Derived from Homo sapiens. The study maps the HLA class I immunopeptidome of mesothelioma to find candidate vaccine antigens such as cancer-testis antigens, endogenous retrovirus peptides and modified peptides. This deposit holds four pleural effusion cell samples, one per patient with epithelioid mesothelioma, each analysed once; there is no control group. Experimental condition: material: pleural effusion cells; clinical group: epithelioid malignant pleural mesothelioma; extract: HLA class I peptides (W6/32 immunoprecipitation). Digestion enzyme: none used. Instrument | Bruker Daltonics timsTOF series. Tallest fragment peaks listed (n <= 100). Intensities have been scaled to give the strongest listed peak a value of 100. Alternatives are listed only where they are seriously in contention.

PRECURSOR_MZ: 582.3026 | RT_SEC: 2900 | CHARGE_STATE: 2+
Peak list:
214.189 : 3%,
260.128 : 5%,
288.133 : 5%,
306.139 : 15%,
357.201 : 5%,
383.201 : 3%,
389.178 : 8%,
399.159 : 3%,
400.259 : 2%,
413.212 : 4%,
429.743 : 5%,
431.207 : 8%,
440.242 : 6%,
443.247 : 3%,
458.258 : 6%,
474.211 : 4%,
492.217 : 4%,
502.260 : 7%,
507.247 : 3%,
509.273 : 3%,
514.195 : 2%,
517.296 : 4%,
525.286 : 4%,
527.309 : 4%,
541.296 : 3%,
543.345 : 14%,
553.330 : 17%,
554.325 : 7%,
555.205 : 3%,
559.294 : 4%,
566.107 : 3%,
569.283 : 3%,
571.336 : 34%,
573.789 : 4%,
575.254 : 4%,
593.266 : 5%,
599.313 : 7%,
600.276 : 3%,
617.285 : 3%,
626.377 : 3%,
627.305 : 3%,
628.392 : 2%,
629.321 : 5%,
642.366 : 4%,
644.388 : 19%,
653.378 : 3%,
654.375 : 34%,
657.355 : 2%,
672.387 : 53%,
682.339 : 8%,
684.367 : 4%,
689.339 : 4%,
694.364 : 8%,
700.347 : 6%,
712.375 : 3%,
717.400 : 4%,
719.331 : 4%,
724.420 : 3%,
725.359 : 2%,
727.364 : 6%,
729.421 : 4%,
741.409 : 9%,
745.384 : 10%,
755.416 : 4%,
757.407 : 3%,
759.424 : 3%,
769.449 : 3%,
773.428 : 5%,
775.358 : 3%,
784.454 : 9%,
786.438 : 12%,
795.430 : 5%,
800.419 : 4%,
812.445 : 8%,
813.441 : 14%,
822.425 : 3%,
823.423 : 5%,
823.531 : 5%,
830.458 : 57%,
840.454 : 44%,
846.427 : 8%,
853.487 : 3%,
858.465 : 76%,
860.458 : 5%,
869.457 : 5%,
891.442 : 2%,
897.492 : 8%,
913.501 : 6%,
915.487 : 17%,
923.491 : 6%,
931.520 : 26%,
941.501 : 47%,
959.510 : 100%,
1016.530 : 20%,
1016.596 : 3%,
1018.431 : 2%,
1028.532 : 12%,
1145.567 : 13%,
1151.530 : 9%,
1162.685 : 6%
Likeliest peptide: KLDTITWTW [99%]
PTMs: none
Elemental formula: C56H82N12O15
Theoretical neutral mass: 1162.6023 Da
Share of listed intensity explained: 62%
Cleavages seen: 6 of 8
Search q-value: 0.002
From protein: Lysophosphatidylcholine acyltransferase 1 (LPCAT1, Q8NF37)
Neutral mass: 1162.591 Da
Marked peaks:
214.189	a2
288.133	y2-H2O
306.139	y2
357.201	b3
389.178	int(TWT)
429.743	b7^2
431.207	int(DTIT)
440.242	b4-H2O
443.247	int(LDTI)
458.258	b4
474.211	y3-H2O
492.217	y3
502.260	int(TITW)
543.345	a5
553.330	b5-H2O
554.325	b5-NH3
571.336	b5
573.789	prec-NH3^2
575.254	y4-H2O
593.266	y4
644.388	a6
654.375	b6-H2O
672.387	b6
830.458	a7
840.454	b7-H2O
858.465	b7
931.520	a8
941.501	b8-H2O
959.510	b8